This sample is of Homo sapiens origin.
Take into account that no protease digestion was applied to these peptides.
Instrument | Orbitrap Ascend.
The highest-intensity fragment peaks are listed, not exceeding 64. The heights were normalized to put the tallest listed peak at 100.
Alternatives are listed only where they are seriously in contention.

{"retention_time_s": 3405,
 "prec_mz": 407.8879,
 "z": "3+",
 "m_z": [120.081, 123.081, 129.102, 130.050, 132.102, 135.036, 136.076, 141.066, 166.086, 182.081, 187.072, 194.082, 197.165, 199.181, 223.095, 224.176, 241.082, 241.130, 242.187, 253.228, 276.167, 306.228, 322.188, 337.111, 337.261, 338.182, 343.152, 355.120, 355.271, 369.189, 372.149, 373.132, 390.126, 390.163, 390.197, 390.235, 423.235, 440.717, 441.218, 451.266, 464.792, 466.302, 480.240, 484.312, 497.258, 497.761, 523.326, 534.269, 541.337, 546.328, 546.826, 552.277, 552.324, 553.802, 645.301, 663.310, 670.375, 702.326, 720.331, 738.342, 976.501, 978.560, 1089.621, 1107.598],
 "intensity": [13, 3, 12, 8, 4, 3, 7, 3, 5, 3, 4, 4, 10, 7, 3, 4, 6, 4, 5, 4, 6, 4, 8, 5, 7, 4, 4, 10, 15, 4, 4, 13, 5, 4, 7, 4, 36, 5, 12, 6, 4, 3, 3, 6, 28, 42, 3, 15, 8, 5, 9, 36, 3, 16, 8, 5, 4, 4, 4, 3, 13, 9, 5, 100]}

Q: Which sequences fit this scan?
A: KLLEGEETRF - very high, 99%

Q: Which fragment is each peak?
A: 166.086 = y1 +F, 322.188 = y2 +R, 423.235 = y3 +T, 552.277 = y4 +E, 738.342 = y6 +GE, 242.187 = b2 +KL, 355.271 = b3 +L, 484.312 = b4 +E, 541.337 = b5 +G, 670.375 = b6 +E, 534.269 = y4-H2O, 663.310 = y5-H2O, 720.331 = y6-H2O, 224.176 = b2-H2O, 337.261 = b3-H2O, 466.302 = b4-H2O, 523.326 = b5-H2O, 120.081 = imm(F)

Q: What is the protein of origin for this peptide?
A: Alpha-internexin (INA, Q16352), residues 398 to 407; it is shared, with other genes numbering 1.

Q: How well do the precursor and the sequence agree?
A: Theoretical m/z = 407.8873, thus error = +1.4 ppm.

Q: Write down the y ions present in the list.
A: y1, y2, y3, y4 and y6.